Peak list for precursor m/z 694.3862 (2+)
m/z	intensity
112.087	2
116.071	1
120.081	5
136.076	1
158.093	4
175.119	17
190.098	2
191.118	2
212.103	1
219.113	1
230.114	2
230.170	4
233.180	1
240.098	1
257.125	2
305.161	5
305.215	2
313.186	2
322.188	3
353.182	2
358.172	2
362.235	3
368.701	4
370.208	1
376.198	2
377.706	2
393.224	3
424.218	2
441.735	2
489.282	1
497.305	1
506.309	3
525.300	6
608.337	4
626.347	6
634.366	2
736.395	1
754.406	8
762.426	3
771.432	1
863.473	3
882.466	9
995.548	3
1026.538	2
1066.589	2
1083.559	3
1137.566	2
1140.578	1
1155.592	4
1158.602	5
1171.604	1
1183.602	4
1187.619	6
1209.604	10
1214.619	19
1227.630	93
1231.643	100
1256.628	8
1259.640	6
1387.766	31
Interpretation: (tmtpro)-GYTQQLAFR 99%
Modifications: a TMTpro tag on the N-terminus
Chemical formula: C57[13C]7H99N15[15N]2O17
Precursor mass error: -0.1 ppm
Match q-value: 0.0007
Neutral mass: 1386.758 Da
Stretches of unproven order: none
Peak assignments: immonium R-NH3 (112.09), immonium F (120.08), immonium Y (136.08), y1-NH3 (158.09), y1 (175.12), y2-NH3 (305.16), intact tag (305.22), int. QLA (313.19), y2 (322.19), int. TQQ (358.17), b1 (362.24), int. QQL (370.21), y3-NH3 (376.20), y3 (393.22), y4-NH3 (489.28), a2 (497.31), y4 (506.31), b2 (525.30), b3-H2O (608.34), b3 (626.35), y5 (634.37), b4-H2O (736.40), b4 (754.41), y6 (762.43), y7 (863.47), b5 (882.47), b6 (995.55), y8 (1026.54), b7 (1066.59), parent (1387.77)

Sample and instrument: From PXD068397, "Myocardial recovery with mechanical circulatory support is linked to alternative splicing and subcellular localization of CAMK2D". Source organism: Homo sapiens. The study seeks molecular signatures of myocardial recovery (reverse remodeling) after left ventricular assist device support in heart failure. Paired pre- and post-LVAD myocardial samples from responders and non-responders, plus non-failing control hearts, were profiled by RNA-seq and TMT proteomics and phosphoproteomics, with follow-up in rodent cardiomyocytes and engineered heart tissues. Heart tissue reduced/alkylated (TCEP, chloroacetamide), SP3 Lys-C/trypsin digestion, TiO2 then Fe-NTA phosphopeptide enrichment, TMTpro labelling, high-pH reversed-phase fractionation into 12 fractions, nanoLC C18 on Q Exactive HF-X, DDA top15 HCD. Peptides were generated by digestion with trypsin. Acquired on Q Exactive HF-X. The software merged each recognised isotope cluster into one peak at charge 1.